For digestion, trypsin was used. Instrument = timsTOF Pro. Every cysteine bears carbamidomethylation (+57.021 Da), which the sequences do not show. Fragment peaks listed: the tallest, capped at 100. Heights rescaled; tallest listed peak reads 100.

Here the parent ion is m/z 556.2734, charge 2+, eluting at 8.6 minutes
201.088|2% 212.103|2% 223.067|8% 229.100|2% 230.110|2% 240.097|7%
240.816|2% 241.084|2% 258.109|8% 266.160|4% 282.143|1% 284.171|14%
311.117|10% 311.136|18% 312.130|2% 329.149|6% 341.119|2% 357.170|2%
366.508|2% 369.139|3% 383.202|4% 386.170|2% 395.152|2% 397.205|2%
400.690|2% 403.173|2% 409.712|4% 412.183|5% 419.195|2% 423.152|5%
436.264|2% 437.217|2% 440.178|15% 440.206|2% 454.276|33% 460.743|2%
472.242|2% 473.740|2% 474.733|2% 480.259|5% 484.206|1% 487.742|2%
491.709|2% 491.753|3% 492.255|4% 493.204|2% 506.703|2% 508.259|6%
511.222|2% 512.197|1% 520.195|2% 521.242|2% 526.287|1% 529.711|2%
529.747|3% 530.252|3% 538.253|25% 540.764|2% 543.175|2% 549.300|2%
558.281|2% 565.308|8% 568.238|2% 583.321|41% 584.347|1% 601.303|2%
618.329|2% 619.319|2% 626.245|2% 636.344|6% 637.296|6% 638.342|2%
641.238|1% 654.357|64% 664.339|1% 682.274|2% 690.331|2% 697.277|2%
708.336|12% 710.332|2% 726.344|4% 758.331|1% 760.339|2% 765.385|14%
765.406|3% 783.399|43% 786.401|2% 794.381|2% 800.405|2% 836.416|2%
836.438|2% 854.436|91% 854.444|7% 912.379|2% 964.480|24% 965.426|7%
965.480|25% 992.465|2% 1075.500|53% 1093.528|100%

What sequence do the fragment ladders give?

From precursor m/z 556.2734 and charge 2+, the neutral mass comes to 1110.532 Da.

From the C-terminus, the y series, with water plus one proton (19.018) as its origin:
y2 284.171: +265.153 = a gap that may be H + K (this step gives no order)
y4 454.276: +170.105 = a gap that may be A + V, or G + L/I (this step gives no order)
y5 583.321: +129.045 = E
y6 654.357: +71.036 = A
y7 783.399: +129.042 = E
y8 854.436: +71.037 = A
Delta (MH+ - last y): 257.10 = a gap that may be A + W, or E + Q (this step gives no order)

The b series goes from the N-terminus, and its starting value is a proton (1.007):
b2 258.109: +257.102 = a gap that may be A + W, or C(+57.02) + P, or E + Q (this step gives no order)
b3 329.149: +71.040 = A
b 965.426: +636.277 = unidentified residues
Delta (MH+ - H2O - last b): 128.10 = K

The complement of y 284.171 lies 137.05 from b 965.426: H

Putting the steps together: [gap 257.102]AEAE[gap 170.105]HK. This is not a full sequence.

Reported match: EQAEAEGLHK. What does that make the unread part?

- EQ: calculated 257.101, observed 257.102
- GL: calculated 170.106, observed 170.105
The whole peptide comes to 1110.531 Da, against 1110.532 measured.

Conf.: 0.99
What each peak is: 284.171 is y2 +HK, 454.276 is y4 +GL, 583.321 is y5 +E, 654.357 is y6 +A, 783.399 is y7 +E, 854.436 is y8 +A, 491.753 is y9++ +Q, 258.109 is b2 +EQ, 329.149 is b3 +A, 965.426 is b9, 266.160 is y2-H2O, 436.264 is y4-H2O, 565.308 is y5-H2O, 636.344 is y6-H2O, 765.385 is y7-H2O, 383.202 is y7-H2O++, 964.480 is y9-H2O, 240.097 is b2-H2O, 241.084 is b2-NH3, 311.136 is b3-H2O, 440.178 is b4-H2O, 512.197 is b5-NH3, 641.238 is b6-NH3, 697.277 is b7-H2O, 230.110 is a2, 201.088 is int(AE), 437.217 is int(EGLH), 965.480 is y9-H2O isotope